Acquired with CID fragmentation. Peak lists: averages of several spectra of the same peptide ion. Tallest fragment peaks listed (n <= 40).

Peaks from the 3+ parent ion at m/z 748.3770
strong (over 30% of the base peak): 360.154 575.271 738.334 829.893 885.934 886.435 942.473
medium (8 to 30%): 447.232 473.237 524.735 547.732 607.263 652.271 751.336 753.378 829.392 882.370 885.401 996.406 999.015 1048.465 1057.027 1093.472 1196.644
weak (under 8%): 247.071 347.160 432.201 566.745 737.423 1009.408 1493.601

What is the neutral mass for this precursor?
The expression (m/z − 1.00728) × 3 evaluates to 2242.109 Da.

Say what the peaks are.
y3 +DGR 347.16, y5 +EV 575.27, y6 +Y 738.33, y7 +F 885.40, y8 +Y 1048.47, y8 2+ 524.74, y14 2+ 829.39, y15 2+ +I 885.93, y16 2+ +I 942.47, y17 2+ +L 999.02, b2 +MD 247.07, b3 +L 360.15, b4 +I 473.24, b13 2+ 753.38, y14 2+ 13C 829.89, y15 2+ 13C 886.44

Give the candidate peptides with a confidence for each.
MDLIIGRPEAVYFYEVDGR
P(correct): 0.99
Alternative assignments: none in contention